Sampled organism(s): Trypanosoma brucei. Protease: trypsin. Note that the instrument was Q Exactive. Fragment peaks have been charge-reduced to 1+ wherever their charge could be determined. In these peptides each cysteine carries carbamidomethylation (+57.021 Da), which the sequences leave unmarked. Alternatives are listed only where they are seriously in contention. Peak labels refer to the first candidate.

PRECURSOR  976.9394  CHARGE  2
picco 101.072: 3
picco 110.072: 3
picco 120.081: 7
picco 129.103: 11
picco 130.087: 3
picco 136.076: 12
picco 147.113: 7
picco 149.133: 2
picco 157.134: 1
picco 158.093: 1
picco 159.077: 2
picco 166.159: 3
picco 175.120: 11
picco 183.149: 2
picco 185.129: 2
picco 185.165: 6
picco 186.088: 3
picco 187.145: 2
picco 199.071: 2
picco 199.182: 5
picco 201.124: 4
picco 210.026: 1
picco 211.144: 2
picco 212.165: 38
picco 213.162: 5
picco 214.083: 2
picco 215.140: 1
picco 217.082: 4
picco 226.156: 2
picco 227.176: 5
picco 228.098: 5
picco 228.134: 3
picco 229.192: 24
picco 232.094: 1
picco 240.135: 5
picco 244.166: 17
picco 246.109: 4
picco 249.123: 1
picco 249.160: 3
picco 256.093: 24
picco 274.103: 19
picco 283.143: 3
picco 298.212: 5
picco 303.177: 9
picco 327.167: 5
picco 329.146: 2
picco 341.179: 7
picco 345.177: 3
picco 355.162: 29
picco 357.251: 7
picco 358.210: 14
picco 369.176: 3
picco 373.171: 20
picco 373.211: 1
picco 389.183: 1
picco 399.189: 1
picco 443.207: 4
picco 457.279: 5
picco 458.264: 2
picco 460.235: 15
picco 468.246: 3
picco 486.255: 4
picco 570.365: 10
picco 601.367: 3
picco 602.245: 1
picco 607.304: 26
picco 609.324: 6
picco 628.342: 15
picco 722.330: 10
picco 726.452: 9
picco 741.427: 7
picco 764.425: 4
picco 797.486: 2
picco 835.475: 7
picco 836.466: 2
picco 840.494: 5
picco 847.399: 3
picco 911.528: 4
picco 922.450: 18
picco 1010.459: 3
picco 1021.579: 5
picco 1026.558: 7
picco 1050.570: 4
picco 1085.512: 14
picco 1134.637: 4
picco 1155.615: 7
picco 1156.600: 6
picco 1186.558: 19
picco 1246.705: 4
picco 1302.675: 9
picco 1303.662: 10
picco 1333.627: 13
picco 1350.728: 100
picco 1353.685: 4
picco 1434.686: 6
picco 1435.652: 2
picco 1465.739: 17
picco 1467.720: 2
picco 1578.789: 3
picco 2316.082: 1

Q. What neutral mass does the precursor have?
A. 1951.864 Da, obtained as 2 × (m/z − 1.00728).

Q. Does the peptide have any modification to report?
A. No reportable modification.

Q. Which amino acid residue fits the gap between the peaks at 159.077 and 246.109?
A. The gap is 87.032, which matches serine (S), residue mass 87.032.

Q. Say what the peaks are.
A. y1 +R at 175.120, y4 +PGM at 460.235, y5 +F at 607.304, y6 +D at 722.330, y8 +SI at 922.450, y9 +Y at 1085.512, y10 +T at 1186.558, y11 +F at 1333.627, y12 +T at 1434.686, b2 +AS at 159.077, b3 +S at 246.109, y1-NH3 at 158.093, y4-NH3 at 443.207, b3-H2O at 228.098, b7-H2O at 602.245, internal SSG-H2O at 214.083, internal SSG at 232.094, internal GSE-H2O at 256.093, internal GSE at 274.103, immonium F at 120.081, immonium Y at 136.076

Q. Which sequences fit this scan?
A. ASSGSETFTYSIDFPGMR 99%